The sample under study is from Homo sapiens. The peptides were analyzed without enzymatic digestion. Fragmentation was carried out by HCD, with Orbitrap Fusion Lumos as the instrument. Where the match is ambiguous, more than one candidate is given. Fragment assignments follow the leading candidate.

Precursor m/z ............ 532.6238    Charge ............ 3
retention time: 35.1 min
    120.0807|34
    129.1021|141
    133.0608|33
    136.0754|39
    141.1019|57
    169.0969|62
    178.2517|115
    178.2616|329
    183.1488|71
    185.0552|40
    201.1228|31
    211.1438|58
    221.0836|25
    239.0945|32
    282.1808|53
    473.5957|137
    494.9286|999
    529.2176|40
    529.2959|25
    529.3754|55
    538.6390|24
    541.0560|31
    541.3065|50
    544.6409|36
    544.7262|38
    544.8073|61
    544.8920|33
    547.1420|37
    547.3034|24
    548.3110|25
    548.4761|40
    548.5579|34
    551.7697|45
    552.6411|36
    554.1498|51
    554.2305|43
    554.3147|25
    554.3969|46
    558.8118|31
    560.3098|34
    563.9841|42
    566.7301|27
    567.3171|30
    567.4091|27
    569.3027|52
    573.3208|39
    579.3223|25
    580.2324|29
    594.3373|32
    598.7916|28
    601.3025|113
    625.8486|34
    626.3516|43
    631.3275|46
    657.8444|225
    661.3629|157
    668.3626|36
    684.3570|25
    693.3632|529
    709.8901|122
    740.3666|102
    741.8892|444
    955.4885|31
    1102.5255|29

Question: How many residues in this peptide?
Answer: 14 residues in total.

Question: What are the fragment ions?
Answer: y(6) at 740.3666, y(8) +SK at 955.4885, y(9) +M[Oxidation] at 1102.5255, y(9)^2+ at 551.7697, y(10)^2+ +V at 601.3025, y(11)^2+ +L at 657.8444, y(12)^2+ +A at 693.3632, y(13)^2+ +P at 741.8892, y(13)^3+ at 494.9286, b(2) +LP at 211.1438, b(3) +A at 282.1808, y(10)-64^2+ at 569.3027, y(11)-64^2+ at 625.8486, y(12)-64^2+ at 661.3629, y(12)-18^2+ at 684.3570, y(13)-64^2+ at 709.8901, a(2) at 183.1488, y(11)-64^2+ isotope at 626.3516

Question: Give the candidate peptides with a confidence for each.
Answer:
1) LPALVM[Oxidation]SKGHRIEE (prob. 99%)